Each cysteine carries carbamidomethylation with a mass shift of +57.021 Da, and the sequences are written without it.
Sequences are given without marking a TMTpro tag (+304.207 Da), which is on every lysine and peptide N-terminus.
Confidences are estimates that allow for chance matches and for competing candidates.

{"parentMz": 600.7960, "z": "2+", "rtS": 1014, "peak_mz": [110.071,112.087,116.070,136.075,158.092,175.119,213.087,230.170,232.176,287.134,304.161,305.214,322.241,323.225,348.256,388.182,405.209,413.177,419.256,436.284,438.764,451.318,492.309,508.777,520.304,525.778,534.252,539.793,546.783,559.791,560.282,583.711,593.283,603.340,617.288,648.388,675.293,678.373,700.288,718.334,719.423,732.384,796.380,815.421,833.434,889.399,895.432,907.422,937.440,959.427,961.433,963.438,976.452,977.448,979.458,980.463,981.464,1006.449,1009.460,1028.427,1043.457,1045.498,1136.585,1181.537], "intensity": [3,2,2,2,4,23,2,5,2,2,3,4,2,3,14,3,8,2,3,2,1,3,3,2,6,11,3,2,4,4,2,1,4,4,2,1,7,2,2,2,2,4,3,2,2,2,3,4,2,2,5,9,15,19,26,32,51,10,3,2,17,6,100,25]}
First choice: NTM[+15.9949]ETER (confidence 90%)
Modifications: oxidation on M3; Chemical formula: C41[13C]7H82N12[15N]2O19S; Mass error: -0.2 ppm; Bond coverage: 6 of 6; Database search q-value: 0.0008; Species: Mus musculus; Measured neutral mass: 1199.577 Da
Fragment ions: 175.119 [y1], 405.209 [y3], 520.304 [b2], 603.340 [b3-64], 305.214 [tag ion], 158.092 [y1-17], 732.384 [b4-64], 492.309 [a2], 388.182 [y3-17], 419.256 [b1], 304.161 [y2], 796.380 [b4], 534.252 [y4], 833.434 [b5-64], 617.288 [y5-64], 287.134 [y2-17], 112.087 [immonium R-17], 718.334 [y6-64]

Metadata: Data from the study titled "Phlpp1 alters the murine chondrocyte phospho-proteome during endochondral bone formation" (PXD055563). The sample was sourced from Mus musculus. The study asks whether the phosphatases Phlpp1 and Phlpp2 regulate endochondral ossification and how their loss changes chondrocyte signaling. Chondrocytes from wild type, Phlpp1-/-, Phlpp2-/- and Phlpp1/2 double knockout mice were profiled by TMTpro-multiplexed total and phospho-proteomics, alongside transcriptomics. Recorded for this sample: material: chondrocytes; extract: total protein (unenriched); fraction: 09. The protease here was trypsin. Data were collected on Orbitrap Fusion Lumos.